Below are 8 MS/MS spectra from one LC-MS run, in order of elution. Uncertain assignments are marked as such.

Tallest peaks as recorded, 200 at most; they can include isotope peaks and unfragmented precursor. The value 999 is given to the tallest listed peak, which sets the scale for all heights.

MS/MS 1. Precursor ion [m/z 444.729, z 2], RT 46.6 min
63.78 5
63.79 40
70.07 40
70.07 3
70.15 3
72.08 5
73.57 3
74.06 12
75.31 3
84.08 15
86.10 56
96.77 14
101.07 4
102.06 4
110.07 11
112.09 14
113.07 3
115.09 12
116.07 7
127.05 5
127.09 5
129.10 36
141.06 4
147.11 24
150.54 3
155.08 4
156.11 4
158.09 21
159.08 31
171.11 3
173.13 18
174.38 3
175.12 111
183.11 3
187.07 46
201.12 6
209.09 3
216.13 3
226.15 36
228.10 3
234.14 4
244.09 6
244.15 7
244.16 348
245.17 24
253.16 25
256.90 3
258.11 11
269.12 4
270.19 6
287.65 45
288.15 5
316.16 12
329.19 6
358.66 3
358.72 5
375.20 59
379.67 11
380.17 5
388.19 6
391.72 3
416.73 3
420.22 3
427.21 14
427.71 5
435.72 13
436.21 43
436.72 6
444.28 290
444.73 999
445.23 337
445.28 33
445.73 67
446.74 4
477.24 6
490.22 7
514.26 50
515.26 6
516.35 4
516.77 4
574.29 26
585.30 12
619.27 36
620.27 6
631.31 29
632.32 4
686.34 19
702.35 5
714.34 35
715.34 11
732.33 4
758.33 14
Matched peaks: 175.12 is y1 | 375.20 is y3 | 490.22 is y4 | 619.27 is y5 | 388.19 is y6++ | 270.19 is b2 | 514.26 is b4 | 585.30 is b5 | 714.34 is b6 | 158.09 is y1-NH3 | 758.33 is y6-NH3 | 379.67 is y6-NH3++ | 253.16 is b2-NH3 | 686.34 is a6 | 435.72 is precursor-H2O++ | 436.21 is precursor-NH3++ | 444.73 is precursor++ | 86.10 is imm L/I | 102.06 is imm E | 112.09 is imm R-NH3 | 380.17 is y6-NH3++ iso1 | 436.72 is precursor-NH3++ iso1 | 445.23 is precursor++ iso1 | 445.73 is precursor++ iso2 | 515.26 is b4 iso1 | 620.27 is y5 iso1 | 715.34 is b6 iso1
Peptide: LREDAER
Posterior probability: 0.95
Modifications: none
Cleavages seen: 6 of 6
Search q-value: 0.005

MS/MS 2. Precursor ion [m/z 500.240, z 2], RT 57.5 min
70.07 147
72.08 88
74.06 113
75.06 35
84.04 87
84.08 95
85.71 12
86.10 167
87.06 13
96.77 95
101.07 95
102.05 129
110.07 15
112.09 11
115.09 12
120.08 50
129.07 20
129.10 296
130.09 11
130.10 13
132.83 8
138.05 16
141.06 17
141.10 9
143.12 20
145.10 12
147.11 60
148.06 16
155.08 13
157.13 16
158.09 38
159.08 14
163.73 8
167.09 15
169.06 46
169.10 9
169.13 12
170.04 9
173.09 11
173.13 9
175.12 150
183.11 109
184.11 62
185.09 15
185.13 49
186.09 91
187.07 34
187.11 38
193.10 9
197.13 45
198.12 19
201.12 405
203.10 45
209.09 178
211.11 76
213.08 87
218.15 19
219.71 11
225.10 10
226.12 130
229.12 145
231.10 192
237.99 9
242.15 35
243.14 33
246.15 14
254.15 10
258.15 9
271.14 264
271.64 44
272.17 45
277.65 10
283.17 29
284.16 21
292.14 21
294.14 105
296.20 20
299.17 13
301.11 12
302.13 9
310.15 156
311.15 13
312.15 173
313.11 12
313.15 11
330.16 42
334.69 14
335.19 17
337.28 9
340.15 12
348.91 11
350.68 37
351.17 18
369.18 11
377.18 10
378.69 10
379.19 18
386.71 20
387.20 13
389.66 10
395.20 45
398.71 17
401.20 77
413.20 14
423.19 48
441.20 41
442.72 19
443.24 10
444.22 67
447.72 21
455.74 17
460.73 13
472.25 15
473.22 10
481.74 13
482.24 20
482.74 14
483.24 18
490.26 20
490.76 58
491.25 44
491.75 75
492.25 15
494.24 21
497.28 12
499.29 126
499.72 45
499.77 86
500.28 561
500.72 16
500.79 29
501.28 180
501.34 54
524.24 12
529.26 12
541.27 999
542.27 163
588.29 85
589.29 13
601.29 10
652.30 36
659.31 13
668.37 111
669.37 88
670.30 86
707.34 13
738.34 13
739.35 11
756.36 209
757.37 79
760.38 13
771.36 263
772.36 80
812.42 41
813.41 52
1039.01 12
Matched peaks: no assignments
Peptide: unassigned

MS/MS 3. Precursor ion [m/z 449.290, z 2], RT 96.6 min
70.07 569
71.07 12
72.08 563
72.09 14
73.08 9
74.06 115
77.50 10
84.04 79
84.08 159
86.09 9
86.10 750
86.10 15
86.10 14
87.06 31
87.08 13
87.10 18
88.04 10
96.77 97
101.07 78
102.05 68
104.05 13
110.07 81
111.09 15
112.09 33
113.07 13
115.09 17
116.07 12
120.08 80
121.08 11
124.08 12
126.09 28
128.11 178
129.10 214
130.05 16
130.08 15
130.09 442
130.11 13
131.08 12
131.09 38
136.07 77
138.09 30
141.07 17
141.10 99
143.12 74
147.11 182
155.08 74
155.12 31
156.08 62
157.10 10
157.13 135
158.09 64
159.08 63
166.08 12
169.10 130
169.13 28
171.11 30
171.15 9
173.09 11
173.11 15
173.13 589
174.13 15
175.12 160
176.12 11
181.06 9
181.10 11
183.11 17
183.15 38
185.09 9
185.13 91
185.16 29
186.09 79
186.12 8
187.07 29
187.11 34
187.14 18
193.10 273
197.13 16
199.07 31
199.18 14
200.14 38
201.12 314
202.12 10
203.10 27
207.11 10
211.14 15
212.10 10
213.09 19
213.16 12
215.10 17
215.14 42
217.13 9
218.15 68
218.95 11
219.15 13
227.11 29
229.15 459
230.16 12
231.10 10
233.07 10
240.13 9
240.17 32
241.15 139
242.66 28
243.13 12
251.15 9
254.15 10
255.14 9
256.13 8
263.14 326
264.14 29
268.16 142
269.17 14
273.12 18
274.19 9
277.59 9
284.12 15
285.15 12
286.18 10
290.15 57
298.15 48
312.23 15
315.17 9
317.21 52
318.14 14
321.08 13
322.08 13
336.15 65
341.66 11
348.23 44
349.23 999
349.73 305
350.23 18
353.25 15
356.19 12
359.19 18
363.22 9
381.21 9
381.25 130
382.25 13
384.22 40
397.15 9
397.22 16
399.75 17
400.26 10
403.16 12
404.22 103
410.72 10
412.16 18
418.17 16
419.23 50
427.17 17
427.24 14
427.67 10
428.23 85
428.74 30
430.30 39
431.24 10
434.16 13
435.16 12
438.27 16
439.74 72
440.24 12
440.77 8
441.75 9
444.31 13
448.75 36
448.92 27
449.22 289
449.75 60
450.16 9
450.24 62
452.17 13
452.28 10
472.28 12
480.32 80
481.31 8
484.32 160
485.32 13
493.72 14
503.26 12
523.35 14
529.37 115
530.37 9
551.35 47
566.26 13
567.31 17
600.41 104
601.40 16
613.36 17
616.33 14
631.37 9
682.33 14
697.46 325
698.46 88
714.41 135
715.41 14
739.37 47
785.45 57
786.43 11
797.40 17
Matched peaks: 147.11 is y1 | 218.15 is y2 | 317.21 is y3 | 430.30 is y4 | 529.37 is y5 | 600.41 is y6 | 697.46 is y7 | 349.23 is y7++ | 399.75 is y8++ | 201.12 is b2 | 129.10 is y1-H2O | 130.09 is y1-NH3 | 200.14 is y2-H2O | 183.11 is b2-H2O | 173.13 is a2 | 440.77 is precursor-NH3++ | 141.10 is int(PA-CO) | 143.12 is int(AV-CO) | 169.10 is int(PA) | 171.11 is int(AV) | 185.16 is int(VI-CO) | 213.16 is int(VI) | 268.16 is int(PAV) | 312.23 is int(VIV) | 381.25 is int(PAVI) | 480.32 is int(PAVIV) | 551.35 is int(PAVIVA) | 70.07 is imm P | 72.08 is imm V | 74.06 is imm T | 84.08 is imm K-NH3 | 86.10 is imm L/I | 71.07 is imm P iso1 | 73.08 is imm V iso1 | 131.09 is y1-NH3 iso1 | 174.13 is a2 iso1 | 202.12 is b2 iso1 | 219.15 is y2 iso1 | 269.17 is int(PAV) iso1 | 349.73 is y7++ iso1 | 350.23 is y7++ iso2 | 382.25 is int(PAVI) iso1 | 400.26 is y8++ iso1 | 530.37 is y5 iso1 | 698.46 is y7 iso1
Peptide: VTPAVIVAK
Posterior probability: 0.99
Modifications: none
Cleavages seen: 8 of 8
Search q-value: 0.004

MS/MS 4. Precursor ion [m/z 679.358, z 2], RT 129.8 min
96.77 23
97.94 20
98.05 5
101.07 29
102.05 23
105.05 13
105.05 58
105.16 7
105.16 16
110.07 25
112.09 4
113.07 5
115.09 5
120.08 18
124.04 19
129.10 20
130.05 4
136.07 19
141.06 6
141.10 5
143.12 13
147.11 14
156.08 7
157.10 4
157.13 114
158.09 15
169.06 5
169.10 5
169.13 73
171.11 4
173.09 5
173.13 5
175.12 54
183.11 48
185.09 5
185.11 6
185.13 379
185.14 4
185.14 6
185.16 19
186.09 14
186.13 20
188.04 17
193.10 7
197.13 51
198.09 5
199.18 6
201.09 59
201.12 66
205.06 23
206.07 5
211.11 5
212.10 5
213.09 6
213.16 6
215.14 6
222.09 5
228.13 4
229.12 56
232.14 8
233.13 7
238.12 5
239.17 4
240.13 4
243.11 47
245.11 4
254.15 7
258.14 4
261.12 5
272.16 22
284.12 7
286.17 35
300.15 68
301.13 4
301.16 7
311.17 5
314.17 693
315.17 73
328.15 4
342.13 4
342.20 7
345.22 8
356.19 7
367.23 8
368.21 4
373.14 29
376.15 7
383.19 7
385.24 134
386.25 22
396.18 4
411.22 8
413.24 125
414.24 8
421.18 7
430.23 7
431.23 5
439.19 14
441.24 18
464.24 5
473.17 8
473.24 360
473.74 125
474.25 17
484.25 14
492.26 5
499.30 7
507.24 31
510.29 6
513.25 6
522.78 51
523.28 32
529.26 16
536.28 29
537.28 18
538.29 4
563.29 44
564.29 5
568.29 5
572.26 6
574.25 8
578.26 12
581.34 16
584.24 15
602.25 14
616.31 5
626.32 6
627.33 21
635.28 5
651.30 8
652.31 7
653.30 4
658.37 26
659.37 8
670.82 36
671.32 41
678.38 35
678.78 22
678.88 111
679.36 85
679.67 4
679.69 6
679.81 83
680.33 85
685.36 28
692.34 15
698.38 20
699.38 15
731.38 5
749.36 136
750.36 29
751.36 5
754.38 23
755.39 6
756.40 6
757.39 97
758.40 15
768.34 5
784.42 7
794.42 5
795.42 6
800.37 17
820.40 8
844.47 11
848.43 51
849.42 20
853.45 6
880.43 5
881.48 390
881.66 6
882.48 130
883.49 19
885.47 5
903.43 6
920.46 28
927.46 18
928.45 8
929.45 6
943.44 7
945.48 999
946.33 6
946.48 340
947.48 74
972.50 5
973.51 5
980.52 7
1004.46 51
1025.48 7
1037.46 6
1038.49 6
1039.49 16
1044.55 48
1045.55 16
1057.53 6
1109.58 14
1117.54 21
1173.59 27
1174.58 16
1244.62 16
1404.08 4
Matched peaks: no assignments
Peptide: none found

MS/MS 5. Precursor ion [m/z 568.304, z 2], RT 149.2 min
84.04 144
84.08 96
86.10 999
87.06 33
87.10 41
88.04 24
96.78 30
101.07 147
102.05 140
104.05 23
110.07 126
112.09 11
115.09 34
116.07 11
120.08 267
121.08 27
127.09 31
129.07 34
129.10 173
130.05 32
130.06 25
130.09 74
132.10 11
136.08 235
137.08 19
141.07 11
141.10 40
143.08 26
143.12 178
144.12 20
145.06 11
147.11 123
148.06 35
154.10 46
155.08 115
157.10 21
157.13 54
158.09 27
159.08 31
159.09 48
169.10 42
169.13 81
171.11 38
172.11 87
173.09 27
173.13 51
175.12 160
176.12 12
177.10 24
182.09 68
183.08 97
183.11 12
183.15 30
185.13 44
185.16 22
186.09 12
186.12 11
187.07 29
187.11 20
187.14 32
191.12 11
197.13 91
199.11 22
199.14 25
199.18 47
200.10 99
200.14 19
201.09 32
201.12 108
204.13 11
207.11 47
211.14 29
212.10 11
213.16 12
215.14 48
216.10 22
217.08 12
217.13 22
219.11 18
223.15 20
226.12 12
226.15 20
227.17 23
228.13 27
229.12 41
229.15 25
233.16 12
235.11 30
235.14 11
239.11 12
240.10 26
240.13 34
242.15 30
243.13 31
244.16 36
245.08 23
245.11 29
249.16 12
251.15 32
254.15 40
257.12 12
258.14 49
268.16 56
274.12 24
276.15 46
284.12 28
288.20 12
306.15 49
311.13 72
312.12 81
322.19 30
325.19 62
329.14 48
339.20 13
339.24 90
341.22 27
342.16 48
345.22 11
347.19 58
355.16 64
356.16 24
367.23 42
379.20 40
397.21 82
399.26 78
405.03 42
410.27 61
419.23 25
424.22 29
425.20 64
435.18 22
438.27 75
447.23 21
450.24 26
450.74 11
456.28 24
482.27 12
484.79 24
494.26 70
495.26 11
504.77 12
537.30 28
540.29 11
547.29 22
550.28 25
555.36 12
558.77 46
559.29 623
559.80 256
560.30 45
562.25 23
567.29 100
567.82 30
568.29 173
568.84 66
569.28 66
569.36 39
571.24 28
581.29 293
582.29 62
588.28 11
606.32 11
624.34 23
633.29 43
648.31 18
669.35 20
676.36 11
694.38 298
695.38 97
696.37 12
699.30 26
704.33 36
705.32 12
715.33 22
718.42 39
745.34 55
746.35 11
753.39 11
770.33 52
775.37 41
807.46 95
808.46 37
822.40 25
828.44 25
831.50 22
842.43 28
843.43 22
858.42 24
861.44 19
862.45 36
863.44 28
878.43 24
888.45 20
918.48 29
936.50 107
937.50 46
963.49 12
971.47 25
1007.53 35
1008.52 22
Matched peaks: no assignments
Peptide: no peptide assigned

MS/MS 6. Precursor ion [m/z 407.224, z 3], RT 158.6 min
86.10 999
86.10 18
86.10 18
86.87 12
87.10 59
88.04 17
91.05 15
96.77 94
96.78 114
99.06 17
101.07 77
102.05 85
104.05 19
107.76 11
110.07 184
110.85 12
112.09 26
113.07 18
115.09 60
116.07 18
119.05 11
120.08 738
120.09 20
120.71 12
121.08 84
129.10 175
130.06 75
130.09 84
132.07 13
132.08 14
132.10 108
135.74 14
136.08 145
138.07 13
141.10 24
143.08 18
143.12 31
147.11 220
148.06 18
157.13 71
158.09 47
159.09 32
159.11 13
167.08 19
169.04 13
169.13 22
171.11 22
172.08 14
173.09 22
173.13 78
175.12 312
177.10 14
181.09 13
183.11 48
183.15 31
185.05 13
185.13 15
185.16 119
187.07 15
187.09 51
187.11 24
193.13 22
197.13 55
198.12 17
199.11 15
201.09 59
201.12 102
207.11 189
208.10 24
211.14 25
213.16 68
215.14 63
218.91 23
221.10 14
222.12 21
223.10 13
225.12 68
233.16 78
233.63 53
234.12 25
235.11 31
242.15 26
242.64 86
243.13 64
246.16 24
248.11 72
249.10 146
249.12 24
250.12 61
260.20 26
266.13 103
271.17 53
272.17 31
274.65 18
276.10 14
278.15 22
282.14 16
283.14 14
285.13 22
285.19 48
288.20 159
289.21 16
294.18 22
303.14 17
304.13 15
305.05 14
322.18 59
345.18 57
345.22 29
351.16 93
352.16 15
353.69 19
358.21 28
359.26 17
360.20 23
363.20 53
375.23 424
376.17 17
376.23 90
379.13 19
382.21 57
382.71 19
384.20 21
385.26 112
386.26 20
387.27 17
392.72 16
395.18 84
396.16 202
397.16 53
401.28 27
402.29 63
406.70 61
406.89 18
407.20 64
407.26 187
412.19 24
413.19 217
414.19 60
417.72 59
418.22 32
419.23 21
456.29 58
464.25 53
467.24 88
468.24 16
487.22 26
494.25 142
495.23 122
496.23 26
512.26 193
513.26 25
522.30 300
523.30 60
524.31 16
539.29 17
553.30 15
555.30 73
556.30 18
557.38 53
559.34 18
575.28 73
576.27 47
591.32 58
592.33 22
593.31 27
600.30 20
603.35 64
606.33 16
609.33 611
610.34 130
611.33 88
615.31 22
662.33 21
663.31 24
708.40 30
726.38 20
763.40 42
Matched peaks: 175.12 is y1 | 288.20 is y2 | 375.23 is y3 | 522.30 is y4 | 609.33 is y5 | 708.40 is y6 | 266.13 is b2 | 413.19 is b3 | 512.26 is b4 | 611.33 is b5 | 158.09 is y1-NH3 | 271.17 is y2-NH3 | 358.21 is y3-NH3 | 591.32 is y5-H2O | 248.11 is b2-H2O | 249.10 is b2-NH3 | 395.18 is b3-H2O | 396.16 is b3-NH3 | 494.25 is b4-H2O | 495.23 is b4-NH3 | 101.07 is a1 | 159.11 is int(VS-CO) | 173.13 is int(SL-CO) | 183.11 is int(SL-H2O) | 187.11 is int(VS) | 201.12 is int(SL) | 207.11 is int(SF-CO) | 235.11 is int(SF) | 285.13 is int(HF) | 384.20 is int(HFV) | 86.10 is imm L/I | 110.07 is imm H | 112.09 is imm R-NH3 | 120.08 is imm F | 121.08 is imm F iso1 | 289.21 is y2 iso1 | 376.23 is y3 iso1 | 397.16 is b3-NH3 iso1 | 414.19 is b3 iso1 | 496.23 is b4-NH3 iso1 | 513.26 is b4 iso1 | 523.30 is y4 iso1 | 524.31 is y4 iso2 | 592.33 is y5-H2O iso1 | 610.34 is y5 iso1
Peptide: QHFVVSFSLR
Posterior probability: 0.99
Modifications: none
Cleavages seen: 8 of 9
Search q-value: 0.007

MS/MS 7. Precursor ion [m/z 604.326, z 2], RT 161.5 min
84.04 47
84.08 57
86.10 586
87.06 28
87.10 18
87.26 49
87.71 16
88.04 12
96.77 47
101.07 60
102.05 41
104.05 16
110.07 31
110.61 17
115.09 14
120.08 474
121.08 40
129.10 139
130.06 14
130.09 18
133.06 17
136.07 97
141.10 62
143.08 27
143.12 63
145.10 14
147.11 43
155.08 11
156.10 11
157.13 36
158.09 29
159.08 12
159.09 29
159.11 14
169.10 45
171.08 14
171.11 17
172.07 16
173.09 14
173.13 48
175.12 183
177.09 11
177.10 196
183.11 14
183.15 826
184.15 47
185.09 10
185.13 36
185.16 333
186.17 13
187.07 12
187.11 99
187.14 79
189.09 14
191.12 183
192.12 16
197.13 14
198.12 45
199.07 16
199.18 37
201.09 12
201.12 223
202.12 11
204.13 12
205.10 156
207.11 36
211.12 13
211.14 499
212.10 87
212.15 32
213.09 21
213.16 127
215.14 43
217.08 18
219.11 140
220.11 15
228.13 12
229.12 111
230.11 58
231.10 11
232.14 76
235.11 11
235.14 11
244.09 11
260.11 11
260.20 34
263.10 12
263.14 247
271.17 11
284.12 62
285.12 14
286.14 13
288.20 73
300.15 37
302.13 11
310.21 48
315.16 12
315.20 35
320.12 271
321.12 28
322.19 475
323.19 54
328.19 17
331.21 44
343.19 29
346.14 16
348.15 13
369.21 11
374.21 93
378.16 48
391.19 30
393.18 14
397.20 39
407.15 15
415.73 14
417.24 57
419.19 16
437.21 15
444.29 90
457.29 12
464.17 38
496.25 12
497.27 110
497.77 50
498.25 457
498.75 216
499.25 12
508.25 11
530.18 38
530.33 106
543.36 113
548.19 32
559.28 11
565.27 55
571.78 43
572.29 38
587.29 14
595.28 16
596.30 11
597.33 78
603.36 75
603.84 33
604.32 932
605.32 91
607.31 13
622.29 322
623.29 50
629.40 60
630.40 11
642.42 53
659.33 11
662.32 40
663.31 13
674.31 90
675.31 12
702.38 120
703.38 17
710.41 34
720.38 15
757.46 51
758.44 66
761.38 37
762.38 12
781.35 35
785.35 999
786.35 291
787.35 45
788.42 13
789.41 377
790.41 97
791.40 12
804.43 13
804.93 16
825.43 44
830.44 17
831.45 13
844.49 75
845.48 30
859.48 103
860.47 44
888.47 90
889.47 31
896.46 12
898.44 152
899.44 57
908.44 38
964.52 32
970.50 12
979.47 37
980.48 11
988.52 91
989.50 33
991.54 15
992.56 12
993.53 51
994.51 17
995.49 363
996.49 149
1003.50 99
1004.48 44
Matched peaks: 175.12 is y1 | 322.19 is y2 | 437.21 is y3 | 508.25 is y4 | 565.27 is y5 | 622.29 is y6 | 785.35 is y7 | 393.18 is y7++ | 898.44 is y8 | 995.49 is y9 | 498.25 is y9++ | 213.16 is b2 | 310.21 is b3 | 158.09 is y1-NH3 | 185.16 is a2 | 244.09 is int(GAD) | 374.21 is int(PIY) | 391.19 is int(IYGG) | 559.28 is int(PIYGGA) | 86.10 is imm L/I | 88.04 is imm D | 120.08 is imm F | 136.07 is imm Y | 87.10 is imm L/I iso1 | 121.08 is imm F iso1 | 186.17 is a2 iso1 | 323.19 is y2 iso1 | 498.75 is y9++ iso1 | 499.25 is y9++ iso2 | 623.29 is y6 iso1 | 786.35 is y7 iso1 | 787.35 is y7 iso2 | 899.44 is y8 iso1 | 996.49 is y9 iso1
Peptide: VLPIYGGADFR
Posterior probability: 0.95
Modifications: none
Cleavages seen: 9 of 10
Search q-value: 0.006

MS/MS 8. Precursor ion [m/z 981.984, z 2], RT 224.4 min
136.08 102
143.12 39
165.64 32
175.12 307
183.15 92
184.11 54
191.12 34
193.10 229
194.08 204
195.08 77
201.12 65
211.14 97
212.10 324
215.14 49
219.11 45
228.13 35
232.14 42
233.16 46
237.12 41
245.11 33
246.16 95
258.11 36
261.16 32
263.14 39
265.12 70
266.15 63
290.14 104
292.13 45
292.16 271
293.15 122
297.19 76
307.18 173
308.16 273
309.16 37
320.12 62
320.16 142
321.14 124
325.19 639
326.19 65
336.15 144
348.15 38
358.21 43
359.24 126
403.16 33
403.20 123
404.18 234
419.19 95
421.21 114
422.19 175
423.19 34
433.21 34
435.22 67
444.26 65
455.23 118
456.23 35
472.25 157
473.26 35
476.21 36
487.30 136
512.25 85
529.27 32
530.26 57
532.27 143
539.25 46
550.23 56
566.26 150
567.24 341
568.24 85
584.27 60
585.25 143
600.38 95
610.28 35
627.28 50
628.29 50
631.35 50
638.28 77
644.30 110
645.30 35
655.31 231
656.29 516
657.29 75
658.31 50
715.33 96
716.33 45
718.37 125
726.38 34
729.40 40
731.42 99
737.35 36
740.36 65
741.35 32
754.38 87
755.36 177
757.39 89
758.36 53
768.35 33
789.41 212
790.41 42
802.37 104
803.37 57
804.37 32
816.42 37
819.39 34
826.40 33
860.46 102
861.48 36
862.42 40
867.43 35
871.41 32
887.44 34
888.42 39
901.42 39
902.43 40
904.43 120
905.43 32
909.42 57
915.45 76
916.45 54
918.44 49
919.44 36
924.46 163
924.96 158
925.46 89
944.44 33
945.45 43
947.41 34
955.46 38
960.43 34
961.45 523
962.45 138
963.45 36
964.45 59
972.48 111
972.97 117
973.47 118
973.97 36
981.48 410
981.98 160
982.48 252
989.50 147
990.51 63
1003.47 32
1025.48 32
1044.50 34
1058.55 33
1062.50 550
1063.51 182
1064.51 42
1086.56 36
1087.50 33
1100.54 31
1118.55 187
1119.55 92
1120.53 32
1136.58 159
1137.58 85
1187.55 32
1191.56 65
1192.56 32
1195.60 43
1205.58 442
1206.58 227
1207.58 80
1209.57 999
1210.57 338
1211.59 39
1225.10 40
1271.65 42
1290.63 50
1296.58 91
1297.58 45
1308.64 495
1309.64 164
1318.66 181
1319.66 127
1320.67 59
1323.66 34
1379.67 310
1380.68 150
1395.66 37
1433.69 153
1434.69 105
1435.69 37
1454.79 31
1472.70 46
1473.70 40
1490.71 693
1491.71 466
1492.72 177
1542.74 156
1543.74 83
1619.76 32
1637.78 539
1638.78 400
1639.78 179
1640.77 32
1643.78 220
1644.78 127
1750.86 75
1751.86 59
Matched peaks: no assignments
Peptide: unassigned

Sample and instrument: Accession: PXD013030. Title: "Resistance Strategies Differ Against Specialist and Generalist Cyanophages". Sample details: organism: Synechococcus; treatment: cyanophage infection. Cleaved with trypsin. Peptides were fragmented with HCD and the spectra were recorded on Q Exactive.